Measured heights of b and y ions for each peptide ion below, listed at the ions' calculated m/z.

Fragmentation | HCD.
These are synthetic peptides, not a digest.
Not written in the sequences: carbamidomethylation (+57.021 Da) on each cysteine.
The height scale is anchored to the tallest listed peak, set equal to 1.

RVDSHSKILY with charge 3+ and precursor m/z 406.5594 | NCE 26
```text
182.081   0.90 [y1]
256.177   0.02 [b2]
295.165   0.15 [y2]
298.151   0.16 [b5^2]
341.667   0.06 [b6^2]
371.204   0.79 [b3]
380.721   0.08 [y6^2]
405.714   0.66 [b7^2]
424.237   0.56 [y7^2]
458.236   0.18 [b4]
462.257   0.96 [b8^2]
518.799   1.00 [b9^2]
536.344   0.02 [y4]
595.295   0.08 [b5]
623.376   0.21 [y5]
682.327   0.07 [b6]
810.422   0.03 [b7]
923.506   0.01 [b8]
```

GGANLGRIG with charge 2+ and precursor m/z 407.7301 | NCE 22
```text
115.050   0.03 [b2]
186.087   0.15 [b3]
189.123   0.03 [y2]
300.130   0.10 [b4]
313.672   0.03 [b7^2]
315.190   0.08 [y6^2]
345.224   0.04 [y3]
350.709   0.06 [y7^2]
370.214   0.02 [b8^2]
379.219   0.01 [y8^2]
402.246   1.00 [y4]
413.214   0.12 [b5]
515.330   0.30 [y5]
626.337   0.06 [b7]
629.373   0.26 [y6]
700.410   0.03 [y7]
```

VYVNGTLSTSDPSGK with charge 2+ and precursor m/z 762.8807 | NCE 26
```text
147.113   0.03 [y1]
263.139   1.00 [b2]
362.207   0.23 [b3]
388.219   0.63 [y4]
503.246   0.07 [y5]
582.281   0.08 [y12^2]
590.278   0.11 [y6]
631.815   0.36 [y13^2]
691.326   0.15 [y7]
713.346   0.13 [y14^2]
778.358   0.56 [y8]
891.442   0.38 [y9]
992.490   0.20 [y10]
1049.511   0.60 [y11]
1137.542   0.10 [b11]
1163.554   0.86 [y12]
1262.622   0.43 [y13]
```

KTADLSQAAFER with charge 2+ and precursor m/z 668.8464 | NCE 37
```text
175.119   0.59 [y1]
230.150   0.11 [b2]
301.187   0.07 [b3]
304.162   0.10 [y2]
416.214   0.15 [b4]
451.230   0.13 [y3]
522.267   0.20 [y4]
529.298   0.06 [b5]
593.304   0.37 [y5]
616.330   0.03 [b6]
721.363   0.25 [y6]
744.389   0.03 [b7]
808.395   0.97 [y7]
815.426   0.03 [b8]
886.463   0.03 [b9]
921.479   0.99 [y8]
1036.506   0.48 [y9]
1107.543   1.00 [y10]
1208.591   0.97 [y11]
```

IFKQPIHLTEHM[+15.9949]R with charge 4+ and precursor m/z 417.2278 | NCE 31
```text
175.119   0.25 [y1]
230.110   0.07 [y3^2]
261.160   0.13 [b2]
307.687   0.04 [b5^2]
313.820   0.07 [y7^3]
322.154   0.13 [y2]
345.155   0.09 [y5^2]
383.866   0.06 [y9^3]
401.697   0.15 [y6^2]
432.758   0.03 [b7^2]
459.213   0.31 [y3]
469.250   0.24 [y11^3]
470.227   1.00 [y7^2]
517.313   0.13 [b4]
518.273   0.18 [y12^3]
526.769   0.10 [y8^2]
575.295   0.91 [y9^2]
588.256   0.16 [y4]
614.366   0.09 [b5]
639.325   0.10 [y10^2]
689.304   0.69 [y5]
703.372   0.12 [y11^2]
802.388   0.45 [y6]
939.447   0.15 [y7]
1052.531   0.03 [y8]
```

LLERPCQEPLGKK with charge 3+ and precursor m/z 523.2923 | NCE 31
```text
147.113   0.06 [y1]
227.175   0.11 [b2]
271.687   0.05 [y5^2]
275.208   0.02 [y2]
332.229   0.05 [y3]
445.313   0.02 [y4]
449.234   0.03 [b7^2]
512.319   0.02 [b4]
513.755   0.05 [b8^2]
528.779   0.02 [y9^2]
542.366   0.21 [y5]
606.830   0.09 [y10^2]
671.351   1.00 [y11^2]
727.893   0.65 [y12^2]
769.403   0.02 [b6]
897.461   0.02 [b7]
1026.504   0.03 [b8]
1056.551   0.02 [y9]
1123.556   0.01 [b9]
```

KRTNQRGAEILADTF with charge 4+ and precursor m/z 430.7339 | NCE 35
```text
166.086   0.81 [y1]
267.134   0.08 [y2]
347.856   0.05 [b9^3]
385.551   0.03 [b10^3]
392.730   0.02 [b6^2]
456.760   0.02 [b8^2]
521.281   1.00 [b9^2]
577.823   0.78 [b10^2]
634.365   0.43 [b11^2]
669.884   0.16 [b12^2]
727.397   0.46 [b13^2]
```

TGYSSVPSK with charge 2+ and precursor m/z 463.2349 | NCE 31
```text
147.113   0.07 [y1]
159.076   0.20 [b2]
234.145   0.08 [y2]
322.140   0.05 [b3]
331.198   1.00 [y3]
384.200   0.02 [y7^2]
409.172   0.01 [b4]
430.266   0.07 [y4]
517.298   0.14 [y5]
604.330   0.56 [y6]
767.393   0.22 [y7]
824.415   0.17 [y8]
```

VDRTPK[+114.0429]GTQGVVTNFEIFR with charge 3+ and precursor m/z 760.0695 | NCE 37
```text
175.119   0.30 [y1]
215.103   0.04 [b2]
285.156   0.06 [b5^2]
322.187   0.12 [y2]
371.204   0.21 [b3]
406.225   0.07 [b6^2]
435.271   0.18 [y3]
472.251   0.25 [b4]
485.259   0.05 [b8^2]
549.289   0.04 [b9^2]
564.314   0.18 [y4]
569.304   0.06 [b5]
577.799   0.04 [b10^2]
711.382   0.29 [y5]
811.442   0.17 [b6]
825.425   0.32 [y6]
868.464   0.14 [b7]
926.473   1.00 [y7]
969.511   0.10 [b8]
1025.542   0.86 [y8]
1097.570   0.05 [b9]
1124.610   0.16 [y9]
1154.591   0.12 [b10]
1181.631   0.42 [y10]
1253.660   0.04 [b11]
1309.690   0.08 [y11]
```

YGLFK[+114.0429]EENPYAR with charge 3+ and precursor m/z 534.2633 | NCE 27
```text
175.119   0.05 [y1]
221.092   0.21 [b2]
246.156   0.07 [y2]
253.640   0.37 [y4^2]
310.661   0.03 [y5^2]
334.176   0.17 [b3]
409.219   0.14 [y3]
426.716   0.01 [b6^2]
481.245   0.05 [b4]
491.237   0.02 [b7^2]
506.272   1.00 [y4]
548.259   0.03 [b8^2]
560.773   0.21 [y8^2]
620.315   0.29 [y5]
634.307   0.31 [y9^2]
690.849   0.10 [y10^2]
719.360   0.18 [y11^2]
723.382   0.05 [b5]
749.358   0.12 [y6]
852.425   0.05 [b6]
878.400   0.14 [y7]
981.468   0.06 [b7]
1095.510   0.03 [b8]
1120.538   0.02 [y8]
```

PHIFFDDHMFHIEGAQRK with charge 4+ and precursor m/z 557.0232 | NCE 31
```text
147.113   0.04 [y1]
235.119   1.00 [b2]
280.169   0.05 [y5^2]
344.690   0.06 [y6^2]
348.203   0.14 [b3]
401.233   0.19 [y7^2]
451.900   0.12 [y11^3]
469.762   0.12 [y8^2]
475.545   0.06 [b11^3]
490.242   0.26 [y12^3]
495.271   0.06 [b4]
502.310   0.05 [y4]
505.230   0.11 [b8^2]
528.584   0.02 [y13^3]
543.296   0.13 [y9^2]
556.254   0.07 [b13^3]
559.331   0.66 [y5]
570.750   0.07 [b9^2]
577.607   0.10 [y14^3]
608.816   0.20 [y10^2]
626.630   0.22 [y15^3]
642.340   0.01 [b5]
644.284   0.09 [b10^2]
664.325   0.25 [y16^3]
677.346   0.13 [y11^2]
688.374   0.75 [y6]
710.011   0.12 [y17^3]
712.814   0.21 [b11^2]
734.859   0.09 [y12^2]
757.367   0.10 [b6]
792.373   0.14 [y13^2]
801.458   0.18 [y7]
865.907   0.24 [y14^2]
872.394   0.09 [b7]
938.517   0.08 [y8]
939.441   0.23 [y15^2]
995.983   0.01 [y16^2]
1009.453   0.03 [b8]
1085.585   0.04 [y9]
1216.625   0.01 [y10]
1287.562   0.05 [b10]
```

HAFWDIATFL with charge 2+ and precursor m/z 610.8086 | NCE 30
```text
132.102   0.25 [y1]
209.103   0.22 [b2]
279.170   1.00 [y2]
329.143   0.05 [b5^2]
356.172   0.15 [b3]
380.218   0.08 [y3]
385.685   0.16 [b6^2]
421.203   0.11 [b7^2]
451.255   0.04 [y4]
471.727   0.14 [b8^2]
542.251   0.09 [b4]
564.339   0.03 [y5]
657.278   0.72 [b5]
770.362   0.58 [b6]
841.399   0.46 [b7]
942.447   0.31 [b8]
1089.515   0.05 [b9]
```